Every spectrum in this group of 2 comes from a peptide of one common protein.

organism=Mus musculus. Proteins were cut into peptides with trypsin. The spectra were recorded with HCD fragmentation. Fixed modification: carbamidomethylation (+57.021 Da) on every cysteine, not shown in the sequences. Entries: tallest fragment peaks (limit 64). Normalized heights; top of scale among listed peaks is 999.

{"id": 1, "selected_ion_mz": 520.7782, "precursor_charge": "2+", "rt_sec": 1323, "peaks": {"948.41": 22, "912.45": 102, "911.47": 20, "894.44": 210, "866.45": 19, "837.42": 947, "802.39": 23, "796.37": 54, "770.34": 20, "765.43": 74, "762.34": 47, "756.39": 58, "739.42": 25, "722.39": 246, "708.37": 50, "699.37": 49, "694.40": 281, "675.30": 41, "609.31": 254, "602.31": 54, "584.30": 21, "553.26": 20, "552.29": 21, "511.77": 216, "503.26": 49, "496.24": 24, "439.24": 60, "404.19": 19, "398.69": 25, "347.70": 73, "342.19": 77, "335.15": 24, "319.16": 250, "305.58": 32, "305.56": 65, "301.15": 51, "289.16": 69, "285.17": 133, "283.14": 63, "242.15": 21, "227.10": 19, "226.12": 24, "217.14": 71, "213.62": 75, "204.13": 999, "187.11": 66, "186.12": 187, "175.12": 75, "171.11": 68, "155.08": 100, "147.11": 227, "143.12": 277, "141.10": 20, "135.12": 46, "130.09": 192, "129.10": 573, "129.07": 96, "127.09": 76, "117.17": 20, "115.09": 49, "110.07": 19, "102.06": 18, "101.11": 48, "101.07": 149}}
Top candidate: GARGPP(ox)GLDGK
Estimated confidence: strong
Ion assignments: a2 101.07, immonium K 101.11, internal GP-CO 127.09, b2 129.07, y1-H2O 129.10, y1-NH3 130.09, internal GL-CO 143.12, y1 147.11, internal GP 155.08, internal GL 171.11, y2-H2O 186.12, y2-NH3 187.11, y2 204.13, b3 285.17, y3-H2O 301.15, y3 319.16, b4 342.19, b5 439.24, internal PP(ox)GLD 496.24, precursor-H2O^2 511.77, b6 552.29, internal PP(ox)GLDG 553.26, y6-H2O 584.30, y6 602.31, b7 609.31, a8 694.40, y7 699.37, b8 722.39, y8 756.39, b9 837.42, a10 866.45, b10 894.44

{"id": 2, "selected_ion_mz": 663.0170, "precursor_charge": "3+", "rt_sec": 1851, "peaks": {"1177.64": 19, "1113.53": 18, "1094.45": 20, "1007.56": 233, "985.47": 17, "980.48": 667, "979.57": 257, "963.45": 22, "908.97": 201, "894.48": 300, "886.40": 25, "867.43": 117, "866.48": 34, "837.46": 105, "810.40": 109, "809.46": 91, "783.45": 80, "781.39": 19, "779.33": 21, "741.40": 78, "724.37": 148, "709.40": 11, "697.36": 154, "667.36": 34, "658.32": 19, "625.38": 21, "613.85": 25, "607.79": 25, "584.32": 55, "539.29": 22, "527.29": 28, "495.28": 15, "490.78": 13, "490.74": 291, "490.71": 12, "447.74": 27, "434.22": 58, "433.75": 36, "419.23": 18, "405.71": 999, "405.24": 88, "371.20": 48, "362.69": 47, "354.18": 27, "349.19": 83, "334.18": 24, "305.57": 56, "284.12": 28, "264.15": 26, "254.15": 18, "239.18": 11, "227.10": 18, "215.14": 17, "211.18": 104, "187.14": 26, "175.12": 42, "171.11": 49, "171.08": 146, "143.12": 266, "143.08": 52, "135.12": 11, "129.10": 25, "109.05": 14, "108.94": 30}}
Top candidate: GIPVRGEQGIP(ox)GP(ox)P(ox)GPTGPR
Estimated confidence: strong
Ion assignments: internal P(ox)G-CO 143.08, a2 143.12, internal P(ox)G 171.08, b2 171.11, y1 175.12, internal P(ox)P(ox) 227.10, y5^2 264.15, internal P(ox)GP(ox) 284.12, y7^2 349.19, y8^2 405.71, b8^2 419.23, y9^2 434.22, b9^2 447.74, y10^2 490.74, b10-H2O^2 495.28, y5 527.29, internal PVRGE 539.29, y6 584.32, internal PVRGEQ 667.36, y7 697.36, b7 709.40, a8 809.46, y8 810.40, b8 837.46, a9 866.48, y9 867.43, b9 894.48, y18^2 908.97, y10-NH3 963.45, a10 979.57, y10 980.48, b10 1007.56, b12 1177.64

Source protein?
Collagen alpha-1(X) chain (Col10a1, Q05306).

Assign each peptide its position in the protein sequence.
GIPVRGEQGIPGPPGPTGPR (52-71), GARGPPGLDGK (377-387).

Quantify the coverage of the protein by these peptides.
Covered residues: 31/680 (5%).